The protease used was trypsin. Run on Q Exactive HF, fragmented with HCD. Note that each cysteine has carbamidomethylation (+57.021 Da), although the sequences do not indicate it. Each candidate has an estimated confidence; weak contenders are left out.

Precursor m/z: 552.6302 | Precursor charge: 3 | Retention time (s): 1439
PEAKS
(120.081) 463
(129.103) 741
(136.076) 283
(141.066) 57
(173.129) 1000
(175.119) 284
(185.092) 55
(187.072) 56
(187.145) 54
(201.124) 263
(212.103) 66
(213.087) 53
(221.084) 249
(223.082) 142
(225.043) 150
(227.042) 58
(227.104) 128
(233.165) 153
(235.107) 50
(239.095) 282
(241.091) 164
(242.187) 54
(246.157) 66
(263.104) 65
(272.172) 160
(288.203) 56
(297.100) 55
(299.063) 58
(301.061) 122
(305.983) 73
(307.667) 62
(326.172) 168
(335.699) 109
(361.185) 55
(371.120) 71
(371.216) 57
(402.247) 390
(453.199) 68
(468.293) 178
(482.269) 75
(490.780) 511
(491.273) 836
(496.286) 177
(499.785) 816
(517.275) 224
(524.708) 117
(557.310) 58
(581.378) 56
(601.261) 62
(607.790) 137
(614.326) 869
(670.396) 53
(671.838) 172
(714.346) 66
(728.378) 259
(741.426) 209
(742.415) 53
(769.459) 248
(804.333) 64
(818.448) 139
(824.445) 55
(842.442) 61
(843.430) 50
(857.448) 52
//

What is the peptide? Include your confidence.
SILKDNQDKPN[Deamidated]NIR
Conf.: 95%

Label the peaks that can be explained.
{"173.129": "a2", "614.326": "y5", "402.247": "y3", "175.119": "y1", "201.124": "b2", "728.378": "y12++", "517.275": "y4", "671.838": "y11++", "607.790": "y10++", "307.667": "y5++", "288.203": "y2", "742.415": "y6", "857.448": "y7"}

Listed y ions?
y1, y2, y3, y4, y5, y6, y7, y10, y11 and y12.

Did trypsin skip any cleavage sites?
1; cleavage was missed after K4.

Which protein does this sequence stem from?
Uncharacterized protein (CD630_19430, Q187Q3), residues 15 to 28.